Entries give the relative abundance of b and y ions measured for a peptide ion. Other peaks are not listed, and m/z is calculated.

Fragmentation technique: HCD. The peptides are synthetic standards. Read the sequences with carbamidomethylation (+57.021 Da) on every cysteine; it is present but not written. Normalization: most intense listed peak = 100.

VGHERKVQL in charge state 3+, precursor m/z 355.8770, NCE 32
	483.778 100 [y8^2]
	772.468 86 [y6]
	707.395 78 [b6]
	354.201 67 [b6^2]
	132.102 56 [y1]
	455.267 41 [y7^2]
	643.425 28 [y5]
	157.097 23 [b2]
	260.160 22 [y2]
	294.156 13 [b3]
	579.300 13 [b5]

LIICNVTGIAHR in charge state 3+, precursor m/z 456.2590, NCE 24
	570.801 100 [y10^2]
	654.368 35 [y6]
	514.259 34 [y9^2]
	553.320 29 [y5]
	227.175 23 [b2]
	867.480 18 [y8]
	383.215 15 [y3]
	627.343 14 [y11^2]
	753.437 6 [y7]
	614.333 5 [b5]
	175.119 5 [y1]
	312.178 5 [y2]
	327.688 4 [y6^2]
	434.243 4 [y8^2]
	1027.510 3 [y9]
	713.401 3 [b6]
	277.164 2 [y5^2]
	340.259 2 [b3]
	871.471 2 [b8]
	248.653 1 [y4^2]
	192.111 1 [y3^2]
	500.290 1 [b4]

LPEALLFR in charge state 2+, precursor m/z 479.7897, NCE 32
	423.248 100 [y7^2]
	748.435 74 [y6]
	619.393 70 [y5]
	845.488 35 [y7]
	548.355 19 [y4]
	435.271 15 [y3]
	211.144 9 [b2]
	322.187 8 [y2]
	175.119 6 [y1]
	411.224 6 [b4]
	340.187 3 [b3]
	524.308 2 [b5]
	274.681 1 [y4^2]

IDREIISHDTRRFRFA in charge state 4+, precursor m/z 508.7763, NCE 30
	318.519 100 [y7^3]
	646.834 55 [y10^2]
	627.346 50 [b5]
	498.271 40 [b12^3]
	477.275 36 [y7^2]
	540.278 25 [b9^2]
	514.262 24 [b4]
	603.318 22 [y9^2]
	431.558 21 [y10^3]
	469.253 20 [y11^3]
	534.789 19 [y8^2]
	640.338 18 [y15^3]
	1079.548 16 [b9]
	506.948 14 [y12^3]
	740.430 10 [b6]
	402.548 9 [y9^3]
	314.177 8 [b5^2]
	549.962 7 [y13^3]
	827.462 7 [b7]
	703.376 7 [y11^2]
	356.861 5 [y8^3]
	257.635 4 [b4^2]
	482.764 3 [b8^2]
	601.996 3 [y14^3]
	385.219 3 [b3]
	348.701 3 [y5^2]
	446.237 3 [b11^3]
	229.118 2 [b2]
	237.123 2 [y2]

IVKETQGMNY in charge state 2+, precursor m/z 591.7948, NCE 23
	970.430 100 [y8]
	296.124 74 [y2]
	887.466 55 [b8]
	213.160 52 [b2]
	182.081 31 [y1]
	699.404 29 [b6]
	1001.508 27 [b9]
	501.258 27 [b9^2]
	1069.498 15 [y9]
	484.186 13 [y4]
	756.425 12 [b7]
	612.245 11 [y5]
	571.345 10 [b5]
	842.335 8 [y7]
	470.297 8 [b4]
	427.165 6 [y3]
	713.292 5 [y6]
	444.236 5 [b8^2]
	341.255 4 [b3]
	535.253 2 [y9^2]
	378.716 2 [b7^2]

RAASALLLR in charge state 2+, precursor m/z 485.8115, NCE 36
	175.119 100 [y1]
	683.420 71 [b7]
	570.336 70 [b6]
	814.515 61 [y8]
	743.477 40 [y7]
	457.252 26 [b5]
	796.504 24 [b8]
	672.440 14 [y6]
	585.408 9 [y5]
	288.203 6 [y2]
	514.371 4 [y4]
	401.287 2 [y3]
	285.672 2 [b6^2]
	228.146 1 [b2]

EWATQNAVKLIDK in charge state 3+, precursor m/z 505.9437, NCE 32
	600.851 100 [y11^2]
	565.332 95 [y10^2]
	147.113 86 [y1]
	514.809 58 [y9^2]
	900.551 45 [y8]
	262.140 41 [y2]
	616.403 25 [y5]
	375.224 24 [y3]
	450.779 23 [y8^2]
	488.308 22 [y4]
	715.471 17 [y6]
	786.508 16 [y7]

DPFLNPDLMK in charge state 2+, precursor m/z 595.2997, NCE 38
	603.317 100 [y5]
	213.087 92 [b2]
	360.155 58 [b3]
	717.360 44 [y6]
	391.237 34 [y3]
	830.444 32 [y7]
	147.113 28 [y1]
	278.153 27 [y2]
	977.512 21 [y8]
	506.264 12 [y4]
	587.282 10 [b5]
	473.239 10 [b4]
	684.335 5 [b6]
	537.786 2 [y9^2]
	912.446 1 [b8]

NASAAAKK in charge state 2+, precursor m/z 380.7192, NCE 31
	575.351 100 [y6]
	186.087 38 [b2]
	488.319 37 [y5]
	417.282 28 [y4]
	646.388 25 [y7]
	275.208 23 [y2]
	346.245 18 [y3]
	147.113 13 [y1]
	288.179 6 [y6^2]
	323.698 5 [y7^2]
	273.119 4 [b3]
	244.663 2 [y5^2]
	209.145 2 [y4^2]
	415.194 1 [b5]
	344.156 1 [b4]